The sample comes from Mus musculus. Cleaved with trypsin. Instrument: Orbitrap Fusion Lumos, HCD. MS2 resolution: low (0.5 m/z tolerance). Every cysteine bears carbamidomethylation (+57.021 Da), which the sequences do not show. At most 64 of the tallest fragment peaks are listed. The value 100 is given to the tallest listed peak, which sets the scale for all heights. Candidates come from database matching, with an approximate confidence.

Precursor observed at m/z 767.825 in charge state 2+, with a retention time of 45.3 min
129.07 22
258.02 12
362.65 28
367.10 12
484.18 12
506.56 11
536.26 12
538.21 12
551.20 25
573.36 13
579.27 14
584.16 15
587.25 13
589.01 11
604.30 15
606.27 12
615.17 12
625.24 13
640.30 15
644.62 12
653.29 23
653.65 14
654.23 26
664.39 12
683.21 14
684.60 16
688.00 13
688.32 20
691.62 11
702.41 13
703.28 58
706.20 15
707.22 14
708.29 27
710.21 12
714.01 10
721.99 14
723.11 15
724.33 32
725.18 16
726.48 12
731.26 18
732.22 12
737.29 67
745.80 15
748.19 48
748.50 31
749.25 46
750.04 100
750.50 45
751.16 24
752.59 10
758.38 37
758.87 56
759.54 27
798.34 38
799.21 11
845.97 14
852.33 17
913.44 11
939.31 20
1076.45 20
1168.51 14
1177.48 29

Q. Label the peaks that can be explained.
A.
y(3)	367.10
y(6)	640.30
y(7)	737.29
y(8)	852.33
y(9)	939.31
y(10)	1076.45
y(11)	1177.48
y(13)++	653.29
b(8)	683.21
b(9)	798.34
b(13)	1168.51
y(1)-H2O	129.07
y(5)-H2O	551.20
parent-H2O++	758.87
b(9) isotope	799.21

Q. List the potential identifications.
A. GGDGATHSDPASDGYK - firm

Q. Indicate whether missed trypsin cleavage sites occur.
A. The peptide contains none.